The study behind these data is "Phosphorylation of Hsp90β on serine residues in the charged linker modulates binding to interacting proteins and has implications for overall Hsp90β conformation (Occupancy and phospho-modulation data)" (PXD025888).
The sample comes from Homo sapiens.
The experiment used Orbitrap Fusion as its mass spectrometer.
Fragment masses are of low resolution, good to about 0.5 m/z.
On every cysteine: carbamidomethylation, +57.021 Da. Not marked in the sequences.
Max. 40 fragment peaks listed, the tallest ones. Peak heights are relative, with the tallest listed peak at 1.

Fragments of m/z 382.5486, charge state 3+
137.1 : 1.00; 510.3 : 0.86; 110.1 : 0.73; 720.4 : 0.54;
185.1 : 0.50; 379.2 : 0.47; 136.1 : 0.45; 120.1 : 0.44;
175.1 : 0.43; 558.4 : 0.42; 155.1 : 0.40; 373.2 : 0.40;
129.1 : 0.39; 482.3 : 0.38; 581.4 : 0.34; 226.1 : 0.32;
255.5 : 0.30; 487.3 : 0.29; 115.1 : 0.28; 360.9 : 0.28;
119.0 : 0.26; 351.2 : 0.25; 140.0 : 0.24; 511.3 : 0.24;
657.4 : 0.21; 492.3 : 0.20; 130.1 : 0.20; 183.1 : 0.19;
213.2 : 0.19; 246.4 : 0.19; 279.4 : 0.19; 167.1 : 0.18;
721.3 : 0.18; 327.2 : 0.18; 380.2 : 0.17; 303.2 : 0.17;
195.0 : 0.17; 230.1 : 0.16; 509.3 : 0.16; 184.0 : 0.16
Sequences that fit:
#1 VPQTPLHTSR(+10) (very strong, 98%)
Cleavages seen: 4 of 9; Organism: Homo sapiens; Observed mass: 1144.624 Da; Order not shown by the fragments: V1-T4, P5-L6, T8-S9
Peak identities: imm(H) = 110.1; y1-H2O = 167.1; y1 = 185.1; y5-H2O^2+ = 303.2; y6^2+ = 360.9; y3 = 373.2; y4-H2O = 492.3; y4 = 510.3; y4 isotope = 511.3; y6 = 720.4; y6 isotope = 721.3